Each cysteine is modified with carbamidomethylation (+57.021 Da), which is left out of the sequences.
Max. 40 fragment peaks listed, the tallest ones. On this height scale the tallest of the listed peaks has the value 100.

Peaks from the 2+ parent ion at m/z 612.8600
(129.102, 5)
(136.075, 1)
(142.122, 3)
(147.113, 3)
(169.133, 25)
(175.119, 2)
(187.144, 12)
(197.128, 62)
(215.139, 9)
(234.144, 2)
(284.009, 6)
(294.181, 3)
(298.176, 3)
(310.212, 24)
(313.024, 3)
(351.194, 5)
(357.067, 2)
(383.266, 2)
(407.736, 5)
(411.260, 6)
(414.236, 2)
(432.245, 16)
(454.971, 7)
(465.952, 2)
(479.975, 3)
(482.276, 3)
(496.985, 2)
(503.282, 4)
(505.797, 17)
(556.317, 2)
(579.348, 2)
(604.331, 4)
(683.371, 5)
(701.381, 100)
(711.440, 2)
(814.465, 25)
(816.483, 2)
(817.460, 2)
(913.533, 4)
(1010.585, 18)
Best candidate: ITPVIPTAPTSK [0.99]
PTMs: none
Monoisotopic mass: 1223.7125 Da
Precursor mass error: -5.8 ppm
Source protein: AP-1 complex subunit gamma-1 (AP1G1, O43747)
Observed mass: 1223.705 Da
Residues the ladder does not order: P9-T10
Fragment annotation:
y1-H2O 129.102
y1 147.113
a2 187.144
b2-H2O 197.128
b2 215.139
y2 234.144
b3-H2O 294.181
internal TPV 298.176
internal PVI 310.212
y7++ 351.194
a4 383.266
y8++ 407.736
b4 411.260
y4-H2O 414.236
y4 432.245
y5 503.282
y10++ 505.797
y11++ 556.317
internal PVIPTA 579.348
y6 604.331
y7-H2O 683.371
y7 701.381
y8 814.465
y9 913.533
y10 1010.585

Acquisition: This sample is of Homo sapiens origin. The method of fragmentation was HCD.